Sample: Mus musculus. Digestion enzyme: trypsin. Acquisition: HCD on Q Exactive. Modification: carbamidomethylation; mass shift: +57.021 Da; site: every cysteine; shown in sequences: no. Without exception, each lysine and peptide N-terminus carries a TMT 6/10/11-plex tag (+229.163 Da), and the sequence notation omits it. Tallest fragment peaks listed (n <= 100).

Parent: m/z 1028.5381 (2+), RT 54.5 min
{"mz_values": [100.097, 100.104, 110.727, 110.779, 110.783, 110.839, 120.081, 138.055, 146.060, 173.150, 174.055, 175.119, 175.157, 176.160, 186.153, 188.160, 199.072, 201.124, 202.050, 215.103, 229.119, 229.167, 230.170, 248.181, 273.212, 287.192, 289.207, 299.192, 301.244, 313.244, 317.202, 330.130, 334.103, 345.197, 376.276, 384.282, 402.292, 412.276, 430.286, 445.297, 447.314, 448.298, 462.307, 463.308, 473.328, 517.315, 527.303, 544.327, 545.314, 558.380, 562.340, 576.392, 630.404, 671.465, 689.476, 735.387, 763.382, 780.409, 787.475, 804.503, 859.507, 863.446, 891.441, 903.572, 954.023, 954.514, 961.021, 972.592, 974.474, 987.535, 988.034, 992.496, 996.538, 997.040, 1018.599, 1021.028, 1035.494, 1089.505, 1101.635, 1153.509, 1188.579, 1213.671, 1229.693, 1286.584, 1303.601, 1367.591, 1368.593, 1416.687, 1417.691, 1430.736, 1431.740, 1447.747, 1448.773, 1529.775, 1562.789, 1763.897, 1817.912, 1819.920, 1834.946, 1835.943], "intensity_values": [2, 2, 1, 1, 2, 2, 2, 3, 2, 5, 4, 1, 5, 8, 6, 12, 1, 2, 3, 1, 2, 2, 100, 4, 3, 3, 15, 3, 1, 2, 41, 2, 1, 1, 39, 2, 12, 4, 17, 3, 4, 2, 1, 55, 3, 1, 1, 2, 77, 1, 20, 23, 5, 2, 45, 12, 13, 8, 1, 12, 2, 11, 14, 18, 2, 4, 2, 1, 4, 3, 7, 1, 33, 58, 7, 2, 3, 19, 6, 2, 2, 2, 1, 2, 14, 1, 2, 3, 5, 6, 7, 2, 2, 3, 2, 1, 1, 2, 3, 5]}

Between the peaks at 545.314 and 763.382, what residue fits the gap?
Subtraction gives 218.068, which matches the residue mass of tryptophan (W) with dioxidation (218.069).

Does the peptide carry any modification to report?
Yes, as follows: dioxidation on W4 and oxidation on M6.

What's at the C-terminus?
Lysine, i.e. K.

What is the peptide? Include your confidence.
SLDW[Dioxidation]QM[Oxidation]DVDLLSK (confidence 90%)

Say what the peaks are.
201.124 [int LS], 215.103 [int DV], 229.119 [int LD], 230.170 [intact tag], 289.207 [a1], 317.202 [b1], 330.130 [int DVD], 334.103 [int DW[Dioxidation]], 376.276 [y1], 402.292 [a2], 412.276 [b2-H2O], 430.286 [b2], 445.297 [y2-H2O], 463.308 [y2], 517.315 [a3], 527.303 [b3-H2O], 545.314 [b3], 558.380 [y3-H2O], 576.392 [y3], 671.465 [y4-H2O], 689.476 [y4], 735.387 [a4], 763.382 [b4], 787.475 [y5-NH3], 804.503 [y5], 863.446 [a5], 891.441 [b5], 903.572 [y6], 974.474 [b6-CH4SO], 996.538 [parent-CH4SO(2+)], 997.040 [parent-CH4SO(2+) 13C], 1018.599 [y7], 1089.505 [b7-CH4SO], 1101.635 [y8-CH4SO], 1153.509 [b7], 1188.579 [b8-CH4SO], 1229.693 [y9-CH4SO], 1303.601 [b9-CH4SO], 1367.591 [b9], 1368.593 [b9 13C], 1416.687 [b10-CH4SO], 1417.691 [b10-CH4SO 13C], 1529.775 [b11-CH4SO], 1562.789 [y11-CH4SO]

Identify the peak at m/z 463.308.
m/z 463.308 is y2: the last 2 residues (SK), charge 1+.